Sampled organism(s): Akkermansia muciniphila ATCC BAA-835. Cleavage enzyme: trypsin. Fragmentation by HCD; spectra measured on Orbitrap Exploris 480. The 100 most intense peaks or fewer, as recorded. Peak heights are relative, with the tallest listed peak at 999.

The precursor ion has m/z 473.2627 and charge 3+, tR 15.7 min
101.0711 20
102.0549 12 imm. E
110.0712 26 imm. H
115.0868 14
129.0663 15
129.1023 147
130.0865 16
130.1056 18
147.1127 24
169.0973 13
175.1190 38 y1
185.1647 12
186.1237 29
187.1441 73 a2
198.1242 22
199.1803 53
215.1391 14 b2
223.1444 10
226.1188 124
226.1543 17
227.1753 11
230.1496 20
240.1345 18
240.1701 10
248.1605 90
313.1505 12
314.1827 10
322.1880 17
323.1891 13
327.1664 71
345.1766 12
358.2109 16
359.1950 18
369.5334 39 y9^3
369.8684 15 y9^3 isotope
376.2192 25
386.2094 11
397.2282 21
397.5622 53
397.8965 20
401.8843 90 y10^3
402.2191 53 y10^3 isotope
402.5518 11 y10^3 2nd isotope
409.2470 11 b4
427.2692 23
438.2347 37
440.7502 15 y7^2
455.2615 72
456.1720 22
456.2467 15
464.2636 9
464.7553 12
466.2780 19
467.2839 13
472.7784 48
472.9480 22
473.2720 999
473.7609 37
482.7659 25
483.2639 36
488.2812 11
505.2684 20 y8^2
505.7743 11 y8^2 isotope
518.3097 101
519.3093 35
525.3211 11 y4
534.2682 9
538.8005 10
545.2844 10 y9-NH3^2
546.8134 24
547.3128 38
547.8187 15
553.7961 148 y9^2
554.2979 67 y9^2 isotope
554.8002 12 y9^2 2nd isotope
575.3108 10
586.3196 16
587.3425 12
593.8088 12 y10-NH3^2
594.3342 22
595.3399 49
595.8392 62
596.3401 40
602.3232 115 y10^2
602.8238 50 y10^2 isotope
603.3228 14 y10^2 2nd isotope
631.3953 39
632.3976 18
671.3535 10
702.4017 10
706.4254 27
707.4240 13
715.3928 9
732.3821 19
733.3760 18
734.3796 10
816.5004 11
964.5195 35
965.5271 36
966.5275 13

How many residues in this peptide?
Its length is 12 residues.

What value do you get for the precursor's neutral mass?
1416.766 Da [(m/z − 1.00728) × 3].

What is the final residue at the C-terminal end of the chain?
Arginine [R].

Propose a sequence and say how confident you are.
  TIPPEAFHPRPR, 99%
Further peaks fit a co-eluting peptide: LLPKGAEIQYKR, 3+, precursor 472.62. Ions: 227.1753 is b2, 466.2780 is y3, 594.3342 is y4, 707.4240 is y5, 964.5195 is y8